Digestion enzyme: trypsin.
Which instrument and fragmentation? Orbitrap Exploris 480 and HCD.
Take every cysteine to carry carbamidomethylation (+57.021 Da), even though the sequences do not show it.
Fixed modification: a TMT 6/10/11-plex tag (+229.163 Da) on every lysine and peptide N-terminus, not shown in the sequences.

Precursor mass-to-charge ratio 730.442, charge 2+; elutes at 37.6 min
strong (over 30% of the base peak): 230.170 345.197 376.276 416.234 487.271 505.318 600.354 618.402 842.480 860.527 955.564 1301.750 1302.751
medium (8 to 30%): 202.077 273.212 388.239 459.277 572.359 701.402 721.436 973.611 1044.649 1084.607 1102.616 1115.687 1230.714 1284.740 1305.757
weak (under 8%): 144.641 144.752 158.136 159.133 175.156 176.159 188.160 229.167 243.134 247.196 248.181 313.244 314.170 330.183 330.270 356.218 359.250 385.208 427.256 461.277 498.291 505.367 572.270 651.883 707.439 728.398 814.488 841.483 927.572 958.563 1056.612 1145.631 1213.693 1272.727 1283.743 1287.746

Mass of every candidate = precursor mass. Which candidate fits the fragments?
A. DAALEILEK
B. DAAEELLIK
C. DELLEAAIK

It's A: DAALEILEK. b and y ions matched: 14 for A, 8 for B and 4 for C.

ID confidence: 0.99
Labelled peaks: 376.28 (y(1)), 505.32 (y(2)), 618.40 (y(3)), 860.53 (y(5)), 973.61 (y(6)), 1044.65 (y(7)), 1115.69 (y(8)), 345.20 (b(1)), 416.23 (b(2)), 487.27 (b(3)), 600.35 (b(4)), 842.48 (b(6)), 955.56 (b(7)), 1084.61 (b(8)), 359.25 (y(1)-NH3), 388.24 (a(2)), 459.28 (a(3)), 572.36 (a(4)), 814.49 (a(6)), 927.57 (a(7)), 1056.61 (a(8)), 721.44 (parent-H2O^2), 243.13 (int LE), 314.17 (int ALE), 356.22 (int LEI), 385.21 (int AALE), 427.26 (int ALEI), 230.17 (whole tag)